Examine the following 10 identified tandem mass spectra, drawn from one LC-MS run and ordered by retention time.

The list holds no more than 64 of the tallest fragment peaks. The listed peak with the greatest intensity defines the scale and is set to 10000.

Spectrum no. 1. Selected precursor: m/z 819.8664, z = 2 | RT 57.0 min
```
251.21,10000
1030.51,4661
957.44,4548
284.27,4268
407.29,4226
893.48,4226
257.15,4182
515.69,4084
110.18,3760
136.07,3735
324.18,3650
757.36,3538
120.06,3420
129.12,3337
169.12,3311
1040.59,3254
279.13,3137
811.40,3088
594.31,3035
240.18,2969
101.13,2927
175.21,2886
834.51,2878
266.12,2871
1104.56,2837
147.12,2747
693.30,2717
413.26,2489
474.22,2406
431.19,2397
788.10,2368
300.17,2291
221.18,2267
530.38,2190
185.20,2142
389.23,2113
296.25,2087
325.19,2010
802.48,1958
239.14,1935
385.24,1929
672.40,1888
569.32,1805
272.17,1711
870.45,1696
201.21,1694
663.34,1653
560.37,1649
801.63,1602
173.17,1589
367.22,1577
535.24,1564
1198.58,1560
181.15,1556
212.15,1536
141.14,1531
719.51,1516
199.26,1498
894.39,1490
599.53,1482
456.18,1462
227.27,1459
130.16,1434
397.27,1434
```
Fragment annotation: 147.12 y1 +K, 284.27 y2 +H, 431.19 y3 +M[+15.9949], 594.31 y4 +Y, 757.36 y5 +Y, 870.45 y6 +L, 957.44 y7 +S, 1104.56 y8 +F, 279.13 b2 +DY, 407.29 b3 +Q, 535.24 b4 +Q, 129.12 y1-H2O, 266.12 y2-H2O, 413.26 y3-H2O, 389.23 b3-H2O, 251.21 a2, 110.18 Imm-H, 120.06 Imm-F, 136.07 Imm-Y
Rank 1: DYQQFSLYYM[+15.9949]HK (0.99)
Modified residues: oxidation on M10
Error: -0.1 ppm
Explained intensity: 39%
Residues whose order the peaks leave open: D1-Y2

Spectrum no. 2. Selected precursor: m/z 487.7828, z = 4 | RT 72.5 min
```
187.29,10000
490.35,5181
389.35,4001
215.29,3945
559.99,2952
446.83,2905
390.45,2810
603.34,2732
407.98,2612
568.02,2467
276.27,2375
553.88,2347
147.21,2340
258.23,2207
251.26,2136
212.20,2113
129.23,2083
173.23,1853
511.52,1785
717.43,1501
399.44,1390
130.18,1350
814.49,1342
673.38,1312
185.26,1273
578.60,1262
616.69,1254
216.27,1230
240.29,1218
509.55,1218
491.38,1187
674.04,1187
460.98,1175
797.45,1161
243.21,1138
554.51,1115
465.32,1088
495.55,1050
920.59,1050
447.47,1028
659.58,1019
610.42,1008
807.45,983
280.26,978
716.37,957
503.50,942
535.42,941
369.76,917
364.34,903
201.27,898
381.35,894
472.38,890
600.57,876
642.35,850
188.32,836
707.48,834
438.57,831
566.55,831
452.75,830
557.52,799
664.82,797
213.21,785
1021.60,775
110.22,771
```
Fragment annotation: 147.21 y1 +K, 276.27 y2 +E, 389.35 y3 +L, 490.35 y4 +T, 603.34 y5 +L, 717.43 y6 +N, 814.49 y7 +P, 407.98 y7^2+, 557.52 y10^2+ +GEI, 215.29 b2 +TI, 465.32 b4 +LH, 707.48 b6 +IE, 446.83 b8^2+ +KG, 1021.60 b9 +E, 511.52 b9^2+, 568.02 b10^2+ +I, 673.38 b12^2+ +PN, 258.23 y2-H2O, 472.38 y4-H2O, 187.29 a2, 616.69 b11^2+ or y16^3+, 110.22 Imm-H, 491.38 y4 M+1
Rank 1: TILHIEKGEIPNLTLEK (0.99)
Modified residues: none
Error: -1.0 ppm
Explained intensity: 51%
Protein's organism: Salmonella phage
Residues whose order the peaks leave open: T1-I2, L3-H4, I5-E6

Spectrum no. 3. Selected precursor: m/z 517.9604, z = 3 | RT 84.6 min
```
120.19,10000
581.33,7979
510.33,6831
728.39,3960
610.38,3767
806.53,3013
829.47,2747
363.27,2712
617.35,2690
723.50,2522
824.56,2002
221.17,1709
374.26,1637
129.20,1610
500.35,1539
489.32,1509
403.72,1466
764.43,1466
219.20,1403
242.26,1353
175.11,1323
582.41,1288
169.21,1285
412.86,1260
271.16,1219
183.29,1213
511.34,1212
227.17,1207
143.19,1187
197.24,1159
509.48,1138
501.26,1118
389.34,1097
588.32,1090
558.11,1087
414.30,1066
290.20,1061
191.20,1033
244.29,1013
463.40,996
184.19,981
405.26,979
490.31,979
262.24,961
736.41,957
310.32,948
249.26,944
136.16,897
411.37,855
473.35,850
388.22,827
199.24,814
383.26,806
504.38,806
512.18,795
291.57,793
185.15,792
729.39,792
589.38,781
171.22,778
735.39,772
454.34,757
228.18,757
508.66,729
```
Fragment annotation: 175.11 y1 +R, 262.24 y2 +S, 363.27 y3 +T, 510.33 y4 +F, 581.33 y5 +A, 728.39 y6 +F, 829.47 y7 +T, 414.30 b3 +KVW, 610.38 b5 +PV, 723.50 b6 +L, 824.56 b7 +T, 412.86 b7^2+, 806.53 b7-H2O, 120.19 Imm-F, 582.41 y5 M+1, 729.39 y6 M+1
Rank 1: KVWPVLTFAFTSR (0.99)
Modified residues: none
Error: -1.0 ppm
Explained intensity: 50%
Residues whose order the peaks leave open: K1-W3, P4-V5

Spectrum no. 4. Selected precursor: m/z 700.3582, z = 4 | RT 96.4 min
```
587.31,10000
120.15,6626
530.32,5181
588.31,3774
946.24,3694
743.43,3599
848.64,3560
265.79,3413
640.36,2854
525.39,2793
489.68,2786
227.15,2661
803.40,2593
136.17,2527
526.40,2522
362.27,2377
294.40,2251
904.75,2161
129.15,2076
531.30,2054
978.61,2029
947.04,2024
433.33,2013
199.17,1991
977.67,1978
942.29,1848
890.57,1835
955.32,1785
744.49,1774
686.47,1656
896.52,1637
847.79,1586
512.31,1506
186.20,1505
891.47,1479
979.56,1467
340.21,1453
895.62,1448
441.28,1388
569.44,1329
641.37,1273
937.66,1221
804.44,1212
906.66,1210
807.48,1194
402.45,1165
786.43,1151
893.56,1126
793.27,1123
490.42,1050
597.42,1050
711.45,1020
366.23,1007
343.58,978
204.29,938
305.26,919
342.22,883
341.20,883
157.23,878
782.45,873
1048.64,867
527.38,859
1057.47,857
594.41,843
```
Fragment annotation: 204.29 y2 +GK, 305.26 y3 +T, 362.27 y4 +G, 433.33 y5 +A, 530.32 y6 +P, 265.79 y6^2+, 587.31 y7 +G, 294.40 y7^2+, 686.47 y8 +V, 743.43 y9 +G, 890.57 y10 +F, 793.27 y16^2+, 906.66 y18^2+ +NI, 942.29 y19^2+ +A, 199.17 b2 +TP, 441.28 b4 +NQ, 512.31 b5 +A, 640.36 b6 +Q, 803.40 b7 +Y, 904.75 b16^2+, 955.32 b17^2+ +T, 129.15 y1-H2O, 186.20 y2-H2O, 895.62 b16-H2O^2+, 946.24 b17-H2O^2+, 120.15 Imm-F, 136.17 Imm-Y, 531.30 y6 M+1, 588.31 y7 M+1, 641.37 b6 M+1, 744.49 y9 M+1, 804.44 b7 M+1
Rank 1: TPNQAQYIANILDHDITFGVGPAGTGK (0.99)
Modified residues: none
Error: +0.1 ppm
Explained intensity: 63%
Residues whose order the peaks leave open: T1-P2, N3-Q4, N10-I11, L12-I16, G26-K27

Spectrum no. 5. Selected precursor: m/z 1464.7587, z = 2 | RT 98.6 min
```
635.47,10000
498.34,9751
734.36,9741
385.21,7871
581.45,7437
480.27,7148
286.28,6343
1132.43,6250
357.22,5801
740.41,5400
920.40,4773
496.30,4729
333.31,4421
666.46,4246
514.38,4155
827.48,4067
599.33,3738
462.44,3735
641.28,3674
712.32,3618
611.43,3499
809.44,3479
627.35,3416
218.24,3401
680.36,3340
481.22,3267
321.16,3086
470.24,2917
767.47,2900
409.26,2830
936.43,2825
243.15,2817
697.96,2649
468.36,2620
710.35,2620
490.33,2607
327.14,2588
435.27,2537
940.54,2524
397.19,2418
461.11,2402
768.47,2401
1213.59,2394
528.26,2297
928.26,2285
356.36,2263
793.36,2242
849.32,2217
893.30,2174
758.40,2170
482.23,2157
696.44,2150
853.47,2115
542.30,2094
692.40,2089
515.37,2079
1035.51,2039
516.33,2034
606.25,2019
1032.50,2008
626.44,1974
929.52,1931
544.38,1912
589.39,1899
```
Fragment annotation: 409.26 y3 +AYR, 635.47 y5 +PE, 734.36 y6 +V, 849.32 y7 +D, 920.40 y8 +A, 1132.43 y10 +PD, 641.28 b6, 740.41 b7 +V, 853.47 b8 +L, 435.27 b4-H2O, 936.43 b9-H2O, 1035.51 y9 or b10-H2O
Rank 1: ILEPGMVLTVEPGLYIAPDADVPEAYR (0.90)
Modified residues: none
Error: +1.3 ppm
Explained intensity: 24%
Residues whose order the peaks leave open: I1-M6, T9-A17, P18-D19, P23-E24, A25-R27

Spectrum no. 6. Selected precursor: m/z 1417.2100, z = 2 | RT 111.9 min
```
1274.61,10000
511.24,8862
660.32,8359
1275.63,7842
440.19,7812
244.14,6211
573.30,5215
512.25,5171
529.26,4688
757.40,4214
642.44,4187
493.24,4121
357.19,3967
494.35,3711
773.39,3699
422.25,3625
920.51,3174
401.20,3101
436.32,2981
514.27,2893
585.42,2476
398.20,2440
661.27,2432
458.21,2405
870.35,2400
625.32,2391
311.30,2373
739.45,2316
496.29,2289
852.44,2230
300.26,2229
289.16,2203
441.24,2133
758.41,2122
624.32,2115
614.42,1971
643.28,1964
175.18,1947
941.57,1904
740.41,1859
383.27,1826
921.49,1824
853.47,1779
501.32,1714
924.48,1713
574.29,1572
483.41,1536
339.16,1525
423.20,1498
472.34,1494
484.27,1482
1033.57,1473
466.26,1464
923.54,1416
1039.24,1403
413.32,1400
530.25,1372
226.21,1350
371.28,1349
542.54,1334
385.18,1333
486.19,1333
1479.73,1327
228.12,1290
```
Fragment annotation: 175.18 y1 +R, 289.16 y2 +N, 436.32 y3 +F, 573.30 y4 +H, 660.32 y5 +S, 773.39 y6 +L, 920.51 y7 +F, 1033.57 y8 +L, 1274.61 y11 +PGS, 1039.24 y19^2+, 244.14 b2 +EN, 357.19 b3 +I, 458.21 b4 +T, 529.26 b5 +A, 642.44 b6 +L, 757.40 b7 +D, 870.35 b8 +L, 941.57 b9 +A, 226.21 b2-H2O, 339.16 b3-H2O, 440.19 b4-H2O, 511.24 b5-H2O, 624.32 b6-H2O, 625.32 b6-NH3, 739.45 b7-H2O, 852.44 b8-H2O, 923.54 b9-H2O, 924.48 b9-NH3, 501.32 a5, 614.42 a6, 530.25 b5 M+1, 574.29 y4 M+1, 661.27 y5 M+1, 758.41 b7 M+1, 921.49 y7 M+1, 1275.63 y11 M+1
Rank 1: ENITALDLAGDELGFPGSLFLSHFNR (0.99)
Modified residues: none
Error: -1.0 ppm
Explained intensity: 67%
Residues whose order the peaks leave open: E1-N2, G10-F15, P16-S18

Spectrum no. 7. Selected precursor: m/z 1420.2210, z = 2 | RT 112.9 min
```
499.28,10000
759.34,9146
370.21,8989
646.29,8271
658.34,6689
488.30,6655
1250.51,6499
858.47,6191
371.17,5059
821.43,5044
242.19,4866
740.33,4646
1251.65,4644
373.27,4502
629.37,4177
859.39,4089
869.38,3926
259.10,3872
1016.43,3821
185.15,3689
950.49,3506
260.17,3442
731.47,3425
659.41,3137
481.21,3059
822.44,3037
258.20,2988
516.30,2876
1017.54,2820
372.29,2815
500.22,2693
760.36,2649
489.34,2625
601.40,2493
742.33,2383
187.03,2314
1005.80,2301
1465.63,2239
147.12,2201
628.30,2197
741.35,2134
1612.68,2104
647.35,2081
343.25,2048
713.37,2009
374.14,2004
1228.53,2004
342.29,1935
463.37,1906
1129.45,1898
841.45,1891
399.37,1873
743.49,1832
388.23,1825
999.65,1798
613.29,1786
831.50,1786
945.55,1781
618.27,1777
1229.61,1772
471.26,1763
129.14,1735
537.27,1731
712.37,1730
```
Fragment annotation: 147.12 y1 +K, 373.27 y3 +IL, 488.30 y4 +D, 601.40 y5 +I, 658.34 y6 +G, 821.43 y7 +Y, 950.49 y8 +E, 1250.51 y11 +GNE, 185.15 b2 +LA, 740.33 b8, 869.38 b9 +E, 1016.43 b10 +F, 1129.45 b11 +L, 1228.53 b12 +V, 129.14 y1-H2O, 471.26 y4-NH3, 537.27 b6-H2O, 343.25 a4, 712.37 a8, 841.45 a9, 242.19 b3 or y2-H2O, 489.34 y4 M+1, 659.41 y6 M+1, 741.35 b8 M+1, 822.44 y7 M+1, 1017.54 b10 M+1, 1229.61 b12 M+1, 1251.65 y11 M+1
Rank 1: LAGEPSGQEFLVFTLGNEEYGIDILK (0.99)
Modified residues: none
Error: -1.9 ppm
Explained intensity: 43%
Residues whose order the peaks leave open: L1-A2, G3-Q8, F13-L15, G16-E18

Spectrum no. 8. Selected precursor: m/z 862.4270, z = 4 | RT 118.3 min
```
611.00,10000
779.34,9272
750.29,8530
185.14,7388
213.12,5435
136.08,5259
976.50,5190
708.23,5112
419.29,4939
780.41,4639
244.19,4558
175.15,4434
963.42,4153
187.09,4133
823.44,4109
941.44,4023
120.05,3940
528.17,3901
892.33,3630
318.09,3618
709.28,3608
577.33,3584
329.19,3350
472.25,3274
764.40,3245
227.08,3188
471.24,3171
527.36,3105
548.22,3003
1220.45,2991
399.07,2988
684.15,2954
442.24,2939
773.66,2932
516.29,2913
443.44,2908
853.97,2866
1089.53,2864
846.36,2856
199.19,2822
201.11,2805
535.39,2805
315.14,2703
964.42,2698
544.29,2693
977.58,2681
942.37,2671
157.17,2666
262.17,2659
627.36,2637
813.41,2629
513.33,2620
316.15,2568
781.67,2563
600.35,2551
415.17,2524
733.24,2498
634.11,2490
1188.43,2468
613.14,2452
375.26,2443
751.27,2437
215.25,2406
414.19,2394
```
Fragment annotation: 175.15 y1 +R, 419.29 y3 +PF, 548.22 y4 +E, 708.23 y5 +C[+57.0215], 779.34 y6 +A, 892.33 y7 +I, 963.42 y8 +A, 1220.45 y10 +PC[+57.0215], 611.00 y10^2+, 213.12 b2 +IV, 513.33 b10^2+, 157.17 y1-H2O, 535.39 b6-H2O, 185.14 a2, 120.05 Imm-F, 136.08 Imm-Y, 780.41 y6 M+1, 964.42 y8 M+1
Rank 1: IVPAATEETLQLVADQLGVYDPC[+57.0215]AIAC[+57.0215]EPFR (0.90)
Modified residues: carbamidomethylation on C23 and carbamidomethylation on C27
Error: -3.2 ppm
Explained intensity: 37%
Residues whose order the peaks leave open: I1-V2, P3-L10, Q11-D21, P22-C23, P29-F30

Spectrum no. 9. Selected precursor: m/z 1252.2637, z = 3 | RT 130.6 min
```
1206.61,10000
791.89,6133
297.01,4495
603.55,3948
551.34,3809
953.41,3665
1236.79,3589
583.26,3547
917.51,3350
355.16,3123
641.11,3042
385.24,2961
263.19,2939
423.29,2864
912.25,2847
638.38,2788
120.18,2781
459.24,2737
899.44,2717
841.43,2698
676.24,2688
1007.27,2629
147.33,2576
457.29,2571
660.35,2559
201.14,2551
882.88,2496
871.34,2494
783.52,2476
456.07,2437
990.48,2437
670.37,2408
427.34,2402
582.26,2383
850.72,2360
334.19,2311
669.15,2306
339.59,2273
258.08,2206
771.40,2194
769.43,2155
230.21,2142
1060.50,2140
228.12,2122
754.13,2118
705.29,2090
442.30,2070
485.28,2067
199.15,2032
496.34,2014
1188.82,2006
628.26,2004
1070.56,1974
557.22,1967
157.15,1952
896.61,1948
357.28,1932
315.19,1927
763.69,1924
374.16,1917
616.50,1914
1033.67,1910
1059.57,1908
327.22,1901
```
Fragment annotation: 423.29 y3 +FEK, 551.34 y4 +Q, 638.38 y5 +S, 1206.61 y10, 157.15 b2 +VG, 385.24 b4 +EV, 628.26 b6 +DQ, 357.28 a4, 120.18 Imm-F
Rank 1: VGEVDQFYDELFTGVVQSAVYAMPTEQLSQFEK (0.90)
Modified residues: none
Error: -1.8 ppm
Explained intensity: 18%
Protein's organism: Salmonella phage
Residues whose order the peaks leave open: V1-G2, E3-V4, D5-Q6, F7-M23, P24-L28, F31-K33

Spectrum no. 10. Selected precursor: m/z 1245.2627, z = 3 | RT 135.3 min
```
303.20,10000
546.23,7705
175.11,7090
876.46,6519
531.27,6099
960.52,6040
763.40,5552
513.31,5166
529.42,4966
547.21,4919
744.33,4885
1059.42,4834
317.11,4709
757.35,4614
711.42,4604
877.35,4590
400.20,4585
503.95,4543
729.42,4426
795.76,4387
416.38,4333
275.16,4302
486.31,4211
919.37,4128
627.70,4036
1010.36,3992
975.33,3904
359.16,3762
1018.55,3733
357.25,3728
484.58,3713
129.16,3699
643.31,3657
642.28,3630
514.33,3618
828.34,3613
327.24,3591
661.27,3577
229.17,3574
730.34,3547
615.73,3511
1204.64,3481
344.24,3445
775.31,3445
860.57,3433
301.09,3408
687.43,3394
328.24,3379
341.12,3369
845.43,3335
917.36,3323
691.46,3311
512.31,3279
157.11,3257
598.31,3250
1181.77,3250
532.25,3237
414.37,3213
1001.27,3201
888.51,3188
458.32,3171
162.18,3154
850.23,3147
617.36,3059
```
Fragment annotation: 175.11 y1 +R, 876.46 y8, 1204.64 y11 +EKA, 1181.77 y22^2+, 157.11 b2 +GV, 531.27 b5 +C[+57.0215]TL, 775.31 b7 +ED, 888.51 b8 +L, 129.16 a2, 317.11 b3 or y3, 877.35 y8 M+1
Rank 1: GVC[+57.0215]TLEDLADQGIDDLADIEGLTDEKAGELIM[+15.9949]AAR (0.90)
Modified residues: carbamidomethylation on C3 and oxidation on M32
Error: -1.3 ppm
Explained intensity: 19%
Residues whose order the peaks leave open: G1-V2, C3-L5, E6-D7, A9-I13, D14-D24, E25-A27, G28-A34

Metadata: Sampled organism(s): Salmonella phage SPN3US. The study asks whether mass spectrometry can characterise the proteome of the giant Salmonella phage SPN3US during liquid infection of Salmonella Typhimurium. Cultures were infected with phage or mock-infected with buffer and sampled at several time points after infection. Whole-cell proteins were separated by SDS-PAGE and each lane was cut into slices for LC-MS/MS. Recorded for this sample: material: cells; medium: M9CA medium with glucose. The peptides result from digestion with trypsin. The spectra were recorded on Orbitrap Fusion Lumos. Low-resolution MS/MS; allow 0.5 m/z on fragment masses.